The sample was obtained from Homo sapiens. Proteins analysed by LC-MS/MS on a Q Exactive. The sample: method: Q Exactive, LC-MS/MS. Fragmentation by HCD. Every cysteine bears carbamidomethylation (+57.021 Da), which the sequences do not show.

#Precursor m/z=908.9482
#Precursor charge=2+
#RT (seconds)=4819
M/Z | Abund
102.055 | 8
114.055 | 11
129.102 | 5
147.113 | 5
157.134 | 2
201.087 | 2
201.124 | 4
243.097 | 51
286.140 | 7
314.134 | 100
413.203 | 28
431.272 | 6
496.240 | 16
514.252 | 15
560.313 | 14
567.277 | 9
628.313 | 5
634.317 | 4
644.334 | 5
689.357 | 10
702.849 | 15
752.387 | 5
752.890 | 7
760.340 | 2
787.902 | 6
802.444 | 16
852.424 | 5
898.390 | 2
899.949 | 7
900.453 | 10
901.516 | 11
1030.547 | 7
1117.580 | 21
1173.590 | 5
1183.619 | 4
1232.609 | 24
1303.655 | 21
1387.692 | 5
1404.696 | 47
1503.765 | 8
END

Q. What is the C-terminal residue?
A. K (lysine).

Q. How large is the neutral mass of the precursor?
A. Using (m/z − 1.00728) × 2, the mass is 1815.882 Da.

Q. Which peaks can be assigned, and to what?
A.
Imm-E 102.055
b1 114.055
y1-H2O 129.102
y1 147.113
EA internal 201.087
VT internal 201.124
b2 243.097
a3 286.140
b3 314.134
b4 413.203
y3 431.272
b5-H2O 496.240
b5 514.252
y4 560.313
b6-H2O 567.277
y5 689.357
y12 2+ 702.849
y13 2+ 752.387
y13 2+ 13C 752.890
y14 2+ 787.902
y6 802.444
y15 2+ 852.424
b9-H2O 898.390
p-H2O 2+ 899.949
p-H2O 2+ 13C 900.453
y7 901.516
y8 1030.547
y9 1117.580
y10 1232.609
y11 1303.655
y12 1404.696
y13 1503.765

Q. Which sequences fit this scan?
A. (+42.01)-AEAVTADSEVLEERQK, 0.99

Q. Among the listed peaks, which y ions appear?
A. y1, y3, y4, y5, y6, y7, y8, y9, y10, y11, y12, y13, y14 and y15.